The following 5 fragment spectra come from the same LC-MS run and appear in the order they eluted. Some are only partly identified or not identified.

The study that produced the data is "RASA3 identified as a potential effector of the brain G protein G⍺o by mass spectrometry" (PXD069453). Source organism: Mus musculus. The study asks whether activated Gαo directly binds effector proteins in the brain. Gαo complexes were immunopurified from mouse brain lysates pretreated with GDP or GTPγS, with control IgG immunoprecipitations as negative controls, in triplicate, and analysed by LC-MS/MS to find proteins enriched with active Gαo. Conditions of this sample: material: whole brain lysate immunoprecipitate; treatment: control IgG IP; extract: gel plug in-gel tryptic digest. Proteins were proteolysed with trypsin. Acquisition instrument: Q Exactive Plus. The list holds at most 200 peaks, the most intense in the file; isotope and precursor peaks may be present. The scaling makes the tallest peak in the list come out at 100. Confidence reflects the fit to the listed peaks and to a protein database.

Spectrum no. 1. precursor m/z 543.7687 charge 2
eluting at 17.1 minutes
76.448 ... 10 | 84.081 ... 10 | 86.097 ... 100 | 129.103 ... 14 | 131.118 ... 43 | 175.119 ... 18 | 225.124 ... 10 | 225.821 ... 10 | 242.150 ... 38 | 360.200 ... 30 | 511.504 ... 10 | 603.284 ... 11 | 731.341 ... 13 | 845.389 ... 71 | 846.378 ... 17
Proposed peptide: LQNQQN[Deamidated]GQR
Conf.: 0.95
Theoretical neutral mass: 1085.5214 Da
Labelled peaks: 175.119 [y1]; 360.200 [y3]; 603.284 [y5]; 731.341 [y6]; 845.389 [y7]; 242.150 [b2]; 225.124 [b2-NH3]; 86.097 [immonium L/I]

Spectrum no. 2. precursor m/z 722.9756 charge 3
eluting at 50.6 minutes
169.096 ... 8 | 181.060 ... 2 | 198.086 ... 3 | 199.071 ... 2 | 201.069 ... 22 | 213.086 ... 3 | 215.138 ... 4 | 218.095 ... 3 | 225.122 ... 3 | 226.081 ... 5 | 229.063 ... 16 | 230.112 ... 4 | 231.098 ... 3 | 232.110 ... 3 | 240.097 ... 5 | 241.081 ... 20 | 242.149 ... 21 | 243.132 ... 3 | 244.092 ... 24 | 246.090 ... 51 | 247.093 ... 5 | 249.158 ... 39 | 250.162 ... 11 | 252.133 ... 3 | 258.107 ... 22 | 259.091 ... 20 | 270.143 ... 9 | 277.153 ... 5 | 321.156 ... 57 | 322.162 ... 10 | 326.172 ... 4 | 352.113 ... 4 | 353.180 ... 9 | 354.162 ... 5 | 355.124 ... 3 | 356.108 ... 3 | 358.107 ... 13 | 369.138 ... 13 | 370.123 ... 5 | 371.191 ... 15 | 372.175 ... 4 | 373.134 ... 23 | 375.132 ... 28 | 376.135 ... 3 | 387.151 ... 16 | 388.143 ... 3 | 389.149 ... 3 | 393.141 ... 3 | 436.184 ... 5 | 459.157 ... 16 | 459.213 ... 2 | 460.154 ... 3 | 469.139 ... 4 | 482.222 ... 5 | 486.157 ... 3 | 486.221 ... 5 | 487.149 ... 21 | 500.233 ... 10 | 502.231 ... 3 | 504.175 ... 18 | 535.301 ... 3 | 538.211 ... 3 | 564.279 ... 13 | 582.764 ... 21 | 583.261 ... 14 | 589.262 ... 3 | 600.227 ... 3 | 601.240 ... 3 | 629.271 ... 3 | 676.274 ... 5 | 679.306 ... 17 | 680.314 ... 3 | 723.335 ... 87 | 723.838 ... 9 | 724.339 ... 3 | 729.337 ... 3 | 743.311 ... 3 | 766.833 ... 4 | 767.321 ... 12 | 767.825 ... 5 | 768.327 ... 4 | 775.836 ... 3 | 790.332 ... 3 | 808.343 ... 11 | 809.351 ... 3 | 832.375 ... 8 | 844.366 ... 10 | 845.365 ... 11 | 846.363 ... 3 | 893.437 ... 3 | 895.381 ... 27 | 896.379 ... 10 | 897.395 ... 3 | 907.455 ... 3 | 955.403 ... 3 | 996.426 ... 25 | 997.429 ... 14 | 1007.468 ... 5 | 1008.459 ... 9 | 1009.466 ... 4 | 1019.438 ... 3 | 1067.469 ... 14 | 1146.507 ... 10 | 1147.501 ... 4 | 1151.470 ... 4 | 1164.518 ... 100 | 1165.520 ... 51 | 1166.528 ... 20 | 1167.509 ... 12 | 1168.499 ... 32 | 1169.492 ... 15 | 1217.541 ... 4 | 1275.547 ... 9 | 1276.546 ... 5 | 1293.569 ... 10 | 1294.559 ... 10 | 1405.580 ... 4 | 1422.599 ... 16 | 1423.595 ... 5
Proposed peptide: MNEEIQEEPATSEDKDC[Propionamide]K
Conf.: 0.75
Labelled peaks: 321.156 [y2]; 436.184 [y3]; 564.279 [y4]; 679.306 [y5]; 808.343 [y6]; 895.381 [y7]; 996.426 [y8]; 1067.469 [y9]; 1164.518 [y10]; 582.764 [y10^2]; 1293.569 [y11]; 1422.599 [y12]; 775.836 [y13^2]; 832.375 [y14^2]; 246.090 [b2]; 375.132 [b3]; 504.175 [b4]; 790.332 [y6-H2O]; 1146.507 [y10-H2O]; 1275.547 [y11-H2O]; 1405.580 [y12-NH3]; 766.833 [y13-H2O^2]; 767.321 [y13-NH3^2]; 229.063 [b2-NH3]; 358.107 [b3-NH3]; 487.149 [b4-NH3]; 600.227 [b5-NH3]; 218.095 [a2]; 169.096 [internal PA]; 215.138 [internal EI-CO]; 225.122 [internal EI-H2O]; 226.081 [internal NE-H2O]; 230.112 [internal QE-CO]; 231.098 [internal EE-CO]; 240.097 [internal QE-H2O]; 241.081 [internal EE-H2O]; 242.149 [internal IQ]; 243.132 [internal EI]; 244.092 [internal NE]; 252.133 [internal PAT-H2O]; 258.107 [internal QE]; 259.091 [internal EE]; 270.143 [internal PAT]; 353.180 [internal EIQ-H2O]; 354.162 [internal EEI-H2O]; 355.124 [internal NEE-H2O]; 369.138 [internal QEE-H2O]; 371.191 [internal EIQ]; 372.175 [internal EEI]; 373.134 [internal NEE]; 387.151 [internal QEE]; 486.221 [internal NEEI]; 500.233 [internal EEIQ]; 601.240 [internal PATSED]; 247.093 [b2 13C]; 322.162 [y2 13C]; 376.135 [b3 13C]; 583.261 [y10^2 13C]; 680.314 [y5 13C]; 767.825 [y13-NH3^2 13C]; 768.327 [y13-NH3^2 13C2]; 809.351 [y6 13C]; 896.379 [y7 13C]; 997.429 [y8 13C]; 1147.501 [y10-H2O 13C]; 1165.520 [y10 13C]; 1166.528 [y10 13C2]; 1276.546 [y11-H2O 13C]; 1423.595 [y12 13C]

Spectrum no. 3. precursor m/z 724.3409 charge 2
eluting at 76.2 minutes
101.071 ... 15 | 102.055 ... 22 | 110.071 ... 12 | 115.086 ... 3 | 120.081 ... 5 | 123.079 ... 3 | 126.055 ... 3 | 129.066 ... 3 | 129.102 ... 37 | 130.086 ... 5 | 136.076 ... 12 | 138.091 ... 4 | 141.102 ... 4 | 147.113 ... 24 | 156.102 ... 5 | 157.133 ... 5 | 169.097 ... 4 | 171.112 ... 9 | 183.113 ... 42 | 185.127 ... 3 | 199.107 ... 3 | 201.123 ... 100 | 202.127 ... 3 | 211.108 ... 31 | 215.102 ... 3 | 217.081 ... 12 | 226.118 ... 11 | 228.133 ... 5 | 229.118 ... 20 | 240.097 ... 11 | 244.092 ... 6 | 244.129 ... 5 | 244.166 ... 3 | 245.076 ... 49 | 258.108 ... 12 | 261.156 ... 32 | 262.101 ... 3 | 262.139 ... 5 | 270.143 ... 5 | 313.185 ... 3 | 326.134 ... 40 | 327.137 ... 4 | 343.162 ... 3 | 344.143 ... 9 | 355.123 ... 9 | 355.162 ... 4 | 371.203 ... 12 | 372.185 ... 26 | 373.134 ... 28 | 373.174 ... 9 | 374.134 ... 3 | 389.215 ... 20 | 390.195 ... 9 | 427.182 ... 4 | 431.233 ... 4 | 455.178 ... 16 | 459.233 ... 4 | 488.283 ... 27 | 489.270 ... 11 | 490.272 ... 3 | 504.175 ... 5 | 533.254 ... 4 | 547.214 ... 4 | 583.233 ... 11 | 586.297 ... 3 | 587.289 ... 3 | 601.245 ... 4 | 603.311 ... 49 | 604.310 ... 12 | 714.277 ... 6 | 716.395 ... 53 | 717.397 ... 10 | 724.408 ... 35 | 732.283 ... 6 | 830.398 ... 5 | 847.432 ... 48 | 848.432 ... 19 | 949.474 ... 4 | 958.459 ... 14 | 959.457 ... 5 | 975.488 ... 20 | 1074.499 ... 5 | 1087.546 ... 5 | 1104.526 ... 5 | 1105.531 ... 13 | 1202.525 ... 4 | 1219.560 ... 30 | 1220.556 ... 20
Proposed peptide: EVDEQMLN[Deamidated]VQNK
Conf.: 0.95
Theoretical neutral mass: 1446.6661 Da
Labelled peaks: 147.113 [y1]; 261.156 [y2]; 389.215 [y3]; 488.283 [y4]; 603.311 [y5]; 716.395 [y6]; 847.432 [y7]; 975.488 [y8]; 1104.526 [y9]; 1219.560 [y10]; 229.118 [b2]; 344.143 [b3]; 601.245 [b5]; 732.283 [b6]; 129.102 [y1-H2O]; 130.086 [y1-NH3]; 244.129 [y2-NH3]; 371.203 [y3-H2O]; 372.185 [y3-NH3]; 830.398 [y7-NH3]; 958.459 [y8-NH3]; 1202.525 [y10-NH3]; 211.108 [b2-H2O]; 326.134 [b3-H2O]; 455.178 [b4-H2O]; 583.233 [b5-H2O]; 714.277 [b6-H2O]; 102.055 [a1]; 201.123 [a2]; 215.102 [internal VD]; 217.081 [internal DE-CO]; 228.133 [internal VQ]; 240.097 [internal EQ-H2O]; 245.076 [internal DE]; 258.108 [internal EQ]; 343.162 [internal N[Deamidated]VQ]; 355.123 [internal DEQ-H2O]; 373.134 [internal DEQ]; 504.175 [internal DEQM]; 101.071 [immonium Q]; 202.127 [a2 13C]; 327.137 [b3-H2O 13C]; 604.310 [y5 13C]; 717.397 [y6 13C]; 848.432 [y7 13C]; 959.457 [y8-NH3 13C]; 1220.556 [y10 13C]

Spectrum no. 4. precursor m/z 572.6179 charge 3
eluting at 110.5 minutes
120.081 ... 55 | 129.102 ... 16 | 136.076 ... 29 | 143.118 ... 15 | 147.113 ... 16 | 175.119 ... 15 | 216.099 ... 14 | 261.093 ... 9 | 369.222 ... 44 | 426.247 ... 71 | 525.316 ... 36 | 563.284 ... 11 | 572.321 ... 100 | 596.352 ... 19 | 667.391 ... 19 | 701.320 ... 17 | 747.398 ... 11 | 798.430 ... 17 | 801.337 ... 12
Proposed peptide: SQN[Deamidated]GSLGSSVMAAVGPPR
Conf.: 0.90
Theoretical neutral mass: 1714.8308 Da
Labelled peaks: 175.119 [y1]; 369.222 [y3]; 426.247 [y4]; 525.316 [y5]; 596.352 [y6]; 667.391 [y7]; 798.430 [y8]; 216.099 [b2]; 801.337 [b9-H2O]

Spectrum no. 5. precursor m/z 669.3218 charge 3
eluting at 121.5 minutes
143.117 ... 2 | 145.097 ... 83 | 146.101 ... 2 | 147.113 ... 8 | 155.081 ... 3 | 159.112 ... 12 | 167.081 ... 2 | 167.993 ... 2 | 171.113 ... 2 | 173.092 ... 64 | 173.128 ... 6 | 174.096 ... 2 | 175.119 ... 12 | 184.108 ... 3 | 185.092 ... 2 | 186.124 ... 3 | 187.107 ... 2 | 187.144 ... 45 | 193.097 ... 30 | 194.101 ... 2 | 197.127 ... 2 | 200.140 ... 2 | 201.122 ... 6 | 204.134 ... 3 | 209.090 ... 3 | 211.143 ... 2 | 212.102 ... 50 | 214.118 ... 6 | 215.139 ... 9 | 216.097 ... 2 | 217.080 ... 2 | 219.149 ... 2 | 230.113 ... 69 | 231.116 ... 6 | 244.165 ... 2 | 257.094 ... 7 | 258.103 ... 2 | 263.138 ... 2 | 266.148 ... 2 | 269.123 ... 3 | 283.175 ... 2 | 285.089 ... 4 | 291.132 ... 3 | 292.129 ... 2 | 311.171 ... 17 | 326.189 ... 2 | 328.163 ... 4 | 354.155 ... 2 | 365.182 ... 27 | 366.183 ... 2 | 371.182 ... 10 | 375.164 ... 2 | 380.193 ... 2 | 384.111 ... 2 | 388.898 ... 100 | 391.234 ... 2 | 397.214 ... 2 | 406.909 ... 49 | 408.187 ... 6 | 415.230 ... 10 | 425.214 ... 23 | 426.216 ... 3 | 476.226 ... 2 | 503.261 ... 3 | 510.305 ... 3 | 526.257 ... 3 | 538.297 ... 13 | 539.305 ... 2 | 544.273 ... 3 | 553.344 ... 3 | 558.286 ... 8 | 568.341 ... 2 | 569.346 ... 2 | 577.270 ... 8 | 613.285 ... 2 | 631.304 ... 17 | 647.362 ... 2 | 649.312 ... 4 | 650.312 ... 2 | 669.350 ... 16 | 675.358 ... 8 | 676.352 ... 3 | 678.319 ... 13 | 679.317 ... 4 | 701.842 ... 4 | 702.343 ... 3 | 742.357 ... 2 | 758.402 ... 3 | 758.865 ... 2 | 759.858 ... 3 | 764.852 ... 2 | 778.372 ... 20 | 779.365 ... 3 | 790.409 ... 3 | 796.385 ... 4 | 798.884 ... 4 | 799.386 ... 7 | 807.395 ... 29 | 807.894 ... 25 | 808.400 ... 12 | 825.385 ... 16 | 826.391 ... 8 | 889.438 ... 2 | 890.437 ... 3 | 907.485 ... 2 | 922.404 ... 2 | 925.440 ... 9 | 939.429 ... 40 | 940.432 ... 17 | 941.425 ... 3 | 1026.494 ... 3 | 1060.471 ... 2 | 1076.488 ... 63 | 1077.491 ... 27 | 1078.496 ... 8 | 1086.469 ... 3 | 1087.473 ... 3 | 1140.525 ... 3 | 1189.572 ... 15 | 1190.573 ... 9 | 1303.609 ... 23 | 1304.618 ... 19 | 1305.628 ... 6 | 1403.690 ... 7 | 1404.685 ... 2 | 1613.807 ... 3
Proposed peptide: TAGYPNVNIHNFTTS[Formyl]WR
Conf.: 0.80
Labelled peaks: 175.119 [y1]; 476.226 [y3]; 577.270 [y4]; 678.319 [y5]; 825.385 [y6]; 939.429 [y7]; 1076.488 [y8]; 1189.572 [y9]; 1303.609 [y10]; 701.842 [y11^2]; 758.865 [y12^2]; 807.395 [y13^2]; 173.092 [b2]; 230.113 [b3]; 922.404 [y7-NH3]; 798.884 [y13-NH3^2]; 155.081 [b2-H2O]; 212.102 [b3-H2O]; 375.164 [b4-H2O]; 145.097 [a2]; 186.124 [internal NV-CO]; 214.118 [internal NV]; 217.080 [internal TS[Formyl]]; 292.129 [internal AGY]; 311.171 [internal PNV]; 328.163 [internal NVN]; 425.214 [internal PNVN]; 538.297 [internal PNVNI]; 675.358 [internal PNVNIH]; 146.101 [a2 13C]; 174.096 [b2 13C]; 231.116 [b3 13C]; 426.216 [internal PNVN 13C]; 539.305 [internal PNVNI 13C]; 679.317 [y5 13C]; 702.343 [y11^2 13C]; 799.386 [y13-NH3^2 13C]; 807.894 [y13^2 13C]; 808.400 [y13^2 13C2]; 826.391 [y6 13C]; 940.432 [y7 13C]; 1077.491 [y8 13C]; 1078.496 [y8 13C2]; 1190.573 [y9 13C]; 1304.618 [y10 13C]; 1305.628 [y10 13C2]